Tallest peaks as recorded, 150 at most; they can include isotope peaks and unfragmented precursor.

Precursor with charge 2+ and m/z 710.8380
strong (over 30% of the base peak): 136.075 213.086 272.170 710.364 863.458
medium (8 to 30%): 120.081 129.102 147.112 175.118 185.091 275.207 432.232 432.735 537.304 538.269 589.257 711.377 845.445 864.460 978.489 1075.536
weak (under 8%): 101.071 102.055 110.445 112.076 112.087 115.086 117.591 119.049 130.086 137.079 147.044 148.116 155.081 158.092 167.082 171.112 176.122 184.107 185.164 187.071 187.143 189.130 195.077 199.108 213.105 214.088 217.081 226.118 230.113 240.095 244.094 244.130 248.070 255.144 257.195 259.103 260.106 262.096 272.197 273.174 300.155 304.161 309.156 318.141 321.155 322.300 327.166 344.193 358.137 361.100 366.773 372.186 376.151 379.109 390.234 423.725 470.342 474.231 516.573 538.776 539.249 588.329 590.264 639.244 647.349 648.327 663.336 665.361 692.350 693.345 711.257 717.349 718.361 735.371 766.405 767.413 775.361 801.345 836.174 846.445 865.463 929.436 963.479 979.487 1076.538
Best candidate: (pyro)-QAYPDPTQFDKK, 99%
Chemical formula: C65H93N15O21 | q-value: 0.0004 | Protein match: EVE domain-containing protein (NITMOv2_4415, A0A0K2GIL6) | Protein positions: 81-92 | Measured neutral mass: 1419.661 Da
Peak labels:
136.08: imm(Y)
863.46: y7
213.09: internal-PD
432.23: y7++
129.10: y1-H2O
864.46: y7 isotope
185.09: internal-PD-CO
275.21: y2
589.26: internal-PTQFD
147.11: y1
538.27: y9++
978.49: y8
1075.54: y9
120.08: imm(F)
537.30: y4
432.74: y7++ isotope
845.45: y7-H2O
327.17: internal-PTQ
717.35: internal-PTQFDK
137.08: imm(Y) isotope
766.41: y6
390.23: y3
130.09: y1-NH3
376.15: internal-YPD
199.11: internal-PT
309.16: internal-PTQ-H2O
979.49: y8 isotope
665.36: y5
101.07: imm(Q)
318.14: a3
474.23: internal-PTQF
230.11: internal-TQ
647.35: y5-H2O
590.26: internal-PTQFD isotope
423.73: y7-NH3++
1076.54: y9 isotope
257.20: y2-H2O
865.46: y7 2nd isotope
214.09: internal-PD isotope
155.08: a2
648.33: y5-NH3
846.45: y7-H2O isotope
171.11: internal-PT-CO
767.41: y6 isotope
148.12: y1 isotope
244.13: internal-DK

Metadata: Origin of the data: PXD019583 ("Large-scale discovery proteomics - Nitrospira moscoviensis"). The sample derives from Nitrospira moscoviensis. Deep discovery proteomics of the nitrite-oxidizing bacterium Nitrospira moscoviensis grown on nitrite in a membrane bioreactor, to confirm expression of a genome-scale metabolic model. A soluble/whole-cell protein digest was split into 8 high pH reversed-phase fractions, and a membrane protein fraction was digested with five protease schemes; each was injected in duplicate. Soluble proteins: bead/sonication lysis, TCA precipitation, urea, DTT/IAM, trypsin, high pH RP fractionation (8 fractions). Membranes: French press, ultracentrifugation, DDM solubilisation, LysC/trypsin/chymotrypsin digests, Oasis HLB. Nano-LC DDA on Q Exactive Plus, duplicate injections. Conditions of this sample: run type: fraction series; strain: M-1; genome: NZ_CP011801.1; material: cells; medium: NOB mineral salts medium with nitrite; setting: membrane bioreactor, steady state; extract: soluble protein fraction, high pH reversed-phase fractionated; fraction: high pH fraction 3. Protease used: trypsin.